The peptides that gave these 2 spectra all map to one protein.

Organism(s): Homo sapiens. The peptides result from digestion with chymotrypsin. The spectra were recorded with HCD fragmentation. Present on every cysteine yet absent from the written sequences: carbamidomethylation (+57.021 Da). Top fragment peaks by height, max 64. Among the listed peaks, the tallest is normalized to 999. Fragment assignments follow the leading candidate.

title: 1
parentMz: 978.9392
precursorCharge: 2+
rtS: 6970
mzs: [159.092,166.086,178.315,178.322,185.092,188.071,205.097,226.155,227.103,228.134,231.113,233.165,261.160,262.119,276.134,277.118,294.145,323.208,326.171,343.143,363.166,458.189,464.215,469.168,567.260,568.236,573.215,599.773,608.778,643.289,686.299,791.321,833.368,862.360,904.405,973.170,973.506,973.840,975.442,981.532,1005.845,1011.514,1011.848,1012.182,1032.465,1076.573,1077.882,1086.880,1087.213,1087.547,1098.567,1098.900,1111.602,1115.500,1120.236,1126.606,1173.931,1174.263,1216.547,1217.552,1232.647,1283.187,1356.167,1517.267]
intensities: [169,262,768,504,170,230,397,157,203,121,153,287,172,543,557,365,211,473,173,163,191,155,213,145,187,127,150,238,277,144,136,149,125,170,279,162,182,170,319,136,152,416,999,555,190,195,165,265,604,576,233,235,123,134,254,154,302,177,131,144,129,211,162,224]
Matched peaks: y1 +W (205.097) | y2 +G (262.119) | y3 +T (363.166) | y4 +T (464.215) | b7 (686.299) | b8 +F (833.368) | b9 +A (904.405) | b10 +A (975.442) | b11 +G (1032.465) | b12-H2O (1115.500) | b13-H2O (1216.547) | Imm-W (159.092) | b13-H2O 13C (1217.552)
Possible sequences:
- LPSASDDFAAGTTCVTTGW - 99%

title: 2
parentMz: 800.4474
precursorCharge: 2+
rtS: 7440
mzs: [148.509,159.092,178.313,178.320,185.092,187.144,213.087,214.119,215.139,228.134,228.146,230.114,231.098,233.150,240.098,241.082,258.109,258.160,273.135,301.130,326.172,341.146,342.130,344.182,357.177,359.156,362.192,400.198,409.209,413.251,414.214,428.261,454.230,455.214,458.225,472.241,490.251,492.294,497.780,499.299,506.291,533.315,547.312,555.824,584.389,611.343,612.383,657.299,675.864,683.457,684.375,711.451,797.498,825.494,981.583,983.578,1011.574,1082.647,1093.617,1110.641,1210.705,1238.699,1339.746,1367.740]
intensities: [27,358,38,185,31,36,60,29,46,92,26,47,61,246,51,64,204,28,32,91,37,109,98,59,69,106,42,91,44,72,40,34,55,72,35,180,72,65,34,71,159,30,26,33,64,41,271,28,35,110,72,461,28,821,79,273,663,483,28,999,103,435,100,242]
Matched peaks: y2 +TL (233.150) | y3 +Q(+0.98) (362.192) | y4 +Q (490.251) | b2 +AR (228.146) | b4 +VT (428.261) | b5 +A (499.299) | b6 +L (612.383) | b7 +V (711.451) | b8 +N (825.494) | b8²⁺ (413.251) | b9 +W (1011.574) | b9²⁺ (506.291) | b10 +V (1110.641) | b10²⁺ (555.824) | b11 +Q (1238.699) | b12 +Q(+0.98) (1367.740) | b12²⁺ (684.375) | y2-H2O (215.139) | y3-H2O (344.182) | y4-H2O (472.241) | b9-NH3²⁺ (497.780) | b10-NH3 (1093.617) | b10-NH3²⁺ (547.312) | b11-NH3²⁺ (611.343) | b12-NH3²⁺ (675.864) | a6 (584.389) | a7 (683.457) | a8 (797.498) | a9 (983.578) | a10 (1082.647) | a11 (1210.705) | a12 (1339.746) | int(Q(+0.98)T-H2O) (213.087) | int(VN) (214.119) | int(VQ) (228.134) | int(QQ(+0.98)-CO) (230.114) | int(Q(+0.98)T) (231.098) | int(QQ(+0.98)) (258.109) | int(NW-CO) (273.135) | int(NW) (301.130) | int(QQ(+0.98)T-H2O) (341.146) | int(VQQ(+0.98)) (357.177) | int(QQ(+0.98)T) (359.156) | int(VNW) (400.198) | int(WVQ) (414.214) | int(VQQ(+0.98)T) (458.225) | Imm-W (159.092)
Possible sequences:
- ARVTALVNWVQQ(+0.98)TL - 99%

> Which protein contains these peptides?
Chymotrypsinogen A (P00766, Bos taurus).

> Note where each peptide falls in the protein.
LPSASDDFAAGTTCVTTGW (123-141), ARVTALVNWVQQTL (229-242).

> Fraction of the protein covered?
33 of 245 residues covered (13%).